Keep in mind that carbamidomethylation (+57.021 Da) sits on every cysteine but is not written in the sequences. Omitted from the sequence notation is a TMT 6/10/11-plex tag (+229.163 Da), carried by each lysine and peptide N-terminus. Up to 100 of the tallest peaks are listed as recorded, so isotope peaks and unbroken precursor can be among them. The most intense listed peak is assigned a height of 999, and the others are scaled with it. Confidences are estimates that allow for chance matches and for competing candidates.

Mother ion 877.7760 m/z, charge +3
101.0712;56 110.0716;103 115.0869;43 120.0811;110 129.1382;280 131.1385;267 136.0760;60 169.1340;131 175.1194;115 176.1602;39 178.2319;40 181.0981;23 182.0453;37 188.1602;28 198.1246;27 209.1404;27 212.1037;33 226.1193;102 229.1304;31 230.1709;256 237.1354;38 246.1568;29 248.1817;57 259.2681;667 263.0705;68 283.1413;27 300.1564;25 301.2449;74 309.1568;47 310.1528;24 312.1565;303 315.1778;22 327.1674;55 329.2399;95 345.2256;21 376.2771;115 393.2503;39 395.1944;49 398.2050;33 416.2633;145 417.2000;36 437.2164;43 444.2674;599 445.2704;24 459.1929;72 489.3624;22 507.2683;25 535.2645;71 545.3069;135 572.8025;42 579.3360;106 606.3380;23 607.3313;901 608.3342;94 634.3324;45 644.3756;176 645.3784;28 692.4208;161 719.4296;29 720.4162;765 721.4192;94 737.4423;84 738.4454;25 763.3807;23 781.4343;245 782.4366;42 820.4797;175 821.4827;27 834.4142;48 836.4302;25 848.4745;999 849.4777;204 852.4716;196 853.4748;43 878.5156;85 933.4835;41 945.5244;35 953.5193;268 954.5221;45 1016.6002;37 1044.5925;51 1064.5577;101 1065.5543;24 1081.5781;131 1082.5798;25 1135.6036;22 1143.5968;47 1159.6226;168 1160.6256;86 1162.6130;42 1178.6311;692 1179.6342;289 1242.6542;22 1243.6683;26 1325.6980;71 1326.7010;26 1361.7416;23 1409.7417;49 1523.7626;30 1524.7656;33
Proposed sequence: VDYIQPVDM[Oxidation]FPQTAHVEAVAR (90%)
Modified residues: oxidation on M9 | Molecular formula: C115[13C]4H184N29[15N]O35S | Theoretical neutral mass: 2630.3366 Da | Error: -11.5 ppm | Matched intensity: 83% | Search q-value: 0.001 | Source protein: Uncharacterized RNA methyltransferase YfjO (yfjO, O31545) | Location: 439-459 | Protein's organism: Bacillus subtilis | Measured neutral mass: 2630.306 Da | Residues whose order the peaks leave open: none
Fragment matches: 101.0712 imm Q | 110.0716 imm H | 120.0811 imm F | 129.1382 reporter | 131.1385 reporter | 136.0760 imm Y | 175.1194 y1 | 198.1246 internal QP-CO | 209.1404 internal HV-CO | 226.1193 internal QP | 229.1304 y2-NH3 | 230.1709 tag ion | 237.1354 internal HV | 246.1568 y2 | 263.0705 internal DM[Oxidation] | 300.1564 internal VEA | 301.2449 a1 | 309.1568 internal PQT-H2O | 310.1528 internal TAH | 312.1565 internal PVD | 327.1674 internal PQT | 329.2399 b1 | 345.2256 y3 | 398.2050 internal PQTA | 416.2633 y4 | 437.2164 internal AHVE | 444.2674 b2 | 445.2704 b2 M+1 | 459.1929 internal PVDM[Oxidation] | 535.2645 internal PQTAH | 545.3069 y5 | 579.3360 a3 | 607.3313 b3 | 608.3342 b3 M+1 | 634.3324 internal PQTAHV | 644.3756 y6 | 645.3784 y6 M+1 | 692.4208 a4 | 720.4162 b4 | 721.4192 b4 M+1 | 781.4343 y7 | 782.4366 y7 M+1 | 820.4797 a5 | 821.4827 a5 M+1 | 848.4745 b5 | 849.4777 b5 M+1 | 852.4716 y8 | 853.4748 y8 M+1 | 945.5244 b6 | 953.5193 y9 | 954.5221 y9 M+1 | 1016.6002 a7 | 1044.5925 b7 | 1064.5577 y10-NH3 | 1065.5543 y10-NH3 M+1 | 1081.5781 y10 | 1082.5798 y10 M+1 | 1159.6226 b8 | 1160.6256 b8 M+1 | 1178.6311 y11 | 1179.6342 y11 M+1 | 1242.6542 b9-CH4SO | 1243.6683 b9-CH4SO M+1 | 1325.6980 y12 | 1326.7010 y12 M+1 | 1523.7626 y14-CH4SO | 1524.7656 y14-CH4SO M+1

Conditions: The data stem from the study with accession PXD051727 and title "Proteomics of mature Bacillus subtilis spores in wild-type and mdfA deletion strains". The analysed material came from Bacillus subtilis PY79. Conditions of this sample: strain: PY79; material: mature spores; extract: high pH reversed-phase peptide fraction; fraction: 3. Enzyme: trypsin. The mass spectrometer used for acquisition was Orbitrap Fusion.